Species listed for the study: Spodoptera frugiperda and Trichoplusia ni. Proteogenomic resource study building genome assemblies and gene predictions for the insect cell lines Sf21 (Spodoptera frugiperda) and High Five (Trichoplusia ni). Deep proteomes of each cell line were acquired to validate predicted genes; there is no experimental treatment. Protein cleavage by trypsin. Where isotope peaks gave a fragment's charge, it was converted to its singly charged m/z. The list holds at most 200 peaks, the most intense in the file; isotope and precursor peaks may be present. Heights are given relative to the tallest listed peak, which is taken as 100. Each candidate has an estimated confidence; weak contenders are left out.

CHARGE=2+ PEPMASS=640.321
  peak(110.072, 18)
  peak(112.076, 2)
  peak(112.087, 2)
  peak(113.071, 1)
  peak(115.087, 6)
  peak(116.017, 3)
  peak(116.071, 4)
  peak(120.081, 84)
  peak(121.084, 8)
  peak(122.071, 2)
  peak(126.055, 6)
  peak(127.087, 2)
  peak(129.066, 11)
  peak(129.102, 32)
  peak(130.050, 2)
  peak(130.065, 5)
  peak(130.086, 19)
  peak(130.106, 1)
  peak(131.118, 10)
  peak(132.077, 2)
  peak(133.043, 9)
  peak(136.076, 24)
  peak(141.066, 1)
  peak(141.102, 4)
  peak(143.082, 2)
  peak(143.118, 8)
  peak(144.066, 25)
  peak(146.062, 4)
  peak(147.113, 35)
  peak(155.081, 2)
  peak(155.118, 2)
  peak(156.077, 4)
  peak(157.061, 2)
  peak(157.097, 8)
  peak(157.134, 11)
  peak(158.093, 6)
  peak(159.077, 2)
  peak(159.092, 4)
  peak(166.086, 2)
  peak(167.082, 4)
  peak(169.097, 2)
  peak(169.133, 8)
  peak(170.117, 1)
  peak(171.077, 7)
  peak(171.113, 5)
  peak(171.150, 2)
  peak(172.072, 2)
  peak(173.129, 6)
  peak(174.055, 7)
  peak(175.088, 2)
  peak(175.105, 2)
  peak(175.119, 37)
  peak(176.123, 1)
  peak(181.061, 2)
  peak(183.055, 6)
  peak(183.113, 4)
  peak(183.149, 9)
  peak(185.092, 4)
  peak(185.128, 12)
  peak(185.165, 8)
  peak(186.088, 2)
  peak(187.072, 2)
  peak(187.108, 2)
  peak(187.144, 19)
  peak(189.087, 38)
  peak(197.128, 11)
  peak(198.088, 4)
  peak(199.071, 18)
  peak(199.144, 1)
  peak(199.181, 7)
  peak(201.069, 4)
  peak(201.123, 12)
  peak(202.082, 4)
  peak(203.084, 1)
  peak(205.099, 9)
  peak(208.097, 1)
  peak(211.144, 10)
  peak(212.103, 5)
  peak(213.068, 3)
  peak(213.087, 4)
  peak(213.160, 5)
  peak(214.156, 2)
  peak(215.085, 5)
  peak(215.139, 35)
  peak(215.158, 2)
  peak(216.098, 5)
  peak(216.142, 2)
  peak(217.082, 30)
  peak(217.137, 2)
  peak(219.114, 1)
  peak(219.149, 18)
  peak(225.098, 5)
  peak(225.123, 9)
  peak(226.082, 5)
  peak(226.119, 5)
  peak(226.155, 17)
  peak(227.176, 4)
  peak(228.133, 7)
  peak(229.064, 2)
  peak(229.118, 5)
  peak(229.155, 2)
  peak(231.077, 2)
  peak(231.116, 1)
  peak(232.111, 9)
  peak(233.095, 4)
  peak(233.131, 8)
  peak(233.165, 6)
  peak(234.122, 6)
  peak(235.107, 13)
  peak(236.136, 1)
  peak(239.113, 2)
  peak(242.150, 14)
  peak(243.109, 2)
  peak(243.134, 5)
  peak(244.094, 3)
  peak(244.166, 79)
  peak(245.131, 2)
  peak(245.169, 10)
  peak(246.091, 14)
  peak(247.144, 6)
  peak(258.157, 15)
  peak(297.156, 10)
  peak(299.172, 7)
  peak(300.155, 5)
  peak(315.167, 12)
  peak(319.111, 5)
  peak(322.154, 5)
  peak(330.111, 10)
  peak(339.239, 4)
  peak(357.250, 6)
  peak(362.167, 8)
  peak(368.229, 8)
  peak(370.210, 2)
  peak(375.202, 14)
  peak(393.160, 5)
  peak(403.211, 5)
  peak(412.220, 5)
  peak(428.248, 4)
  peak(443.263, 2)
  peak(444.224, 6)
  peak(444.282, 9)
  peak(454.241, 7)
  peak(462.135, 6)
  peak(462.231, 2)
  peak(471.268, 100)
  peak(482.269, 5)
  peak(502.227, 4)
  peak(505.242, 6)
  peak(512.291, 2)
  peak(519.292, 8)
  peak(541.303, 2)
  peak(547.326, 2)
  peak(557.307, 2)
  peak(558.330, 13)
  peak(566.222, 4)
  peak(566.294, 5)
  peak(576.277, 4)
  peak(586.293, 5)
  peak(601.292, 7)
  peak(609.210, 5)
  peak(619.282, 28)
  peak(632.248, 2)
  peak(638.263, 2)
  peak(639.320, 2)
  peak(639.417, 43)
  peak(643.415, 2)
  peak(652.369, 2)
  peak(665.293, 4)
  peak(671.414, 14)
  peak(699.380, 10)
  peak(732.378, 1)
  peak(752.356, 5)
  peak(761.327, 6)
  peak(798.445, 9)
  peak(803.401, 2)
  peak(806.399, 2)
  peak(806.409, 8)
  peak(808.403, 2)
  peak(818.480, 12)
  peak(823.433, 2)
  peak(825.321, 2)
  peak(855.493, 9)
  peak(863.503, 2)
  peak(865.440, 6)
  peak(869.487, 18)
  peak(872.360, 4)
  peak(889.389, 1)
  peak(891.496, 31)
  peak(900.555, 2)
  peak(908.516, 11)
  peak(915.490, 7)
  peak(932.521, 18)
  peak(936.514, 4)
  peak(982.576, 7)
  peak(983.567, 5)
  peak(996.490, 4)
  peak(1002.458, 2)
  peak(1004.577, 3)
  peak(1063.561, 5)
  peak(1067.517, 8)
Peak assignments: y(1) = 147.113, y(2) = 244.166, y(3) = 357.250, y(4) = 444.282, y(5) = 558.330, y(6) = 671.414, y(7) = 818.480, y(8) = 932.521, y(9) = 1063.561, b(2) = 217.082, y(1)-H2O = 129.102, y(1)-NH3 = 130.086, y(2)-H2O = 226.155, y(3)-H2O = 339.239, y(5)-NH3 = 541.303, y(8)-NH3 = 915.490, b(2)-H2O = 199.071, b(3)-H2O = 330.111, a(2) = 189.087, internal-LNS-H2O = 297.156, internal-LNS = 315.167, internal-NFL = 375.202, internal-MNF = 393.160, internal-NSLP = 412.220, internal-LNSL = 428.248, imm F = 120.081, imm F 13C = 121.084, y(2) 13C = 245.169
Proposed peptide: DTMNFLNSLPK
Probability correct: 0.99
Calculated monoisotopic mass: 1278.6278 Da; Bond coverage: 9 of 10; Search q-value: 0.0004; Stretches of unproven order: D1-T2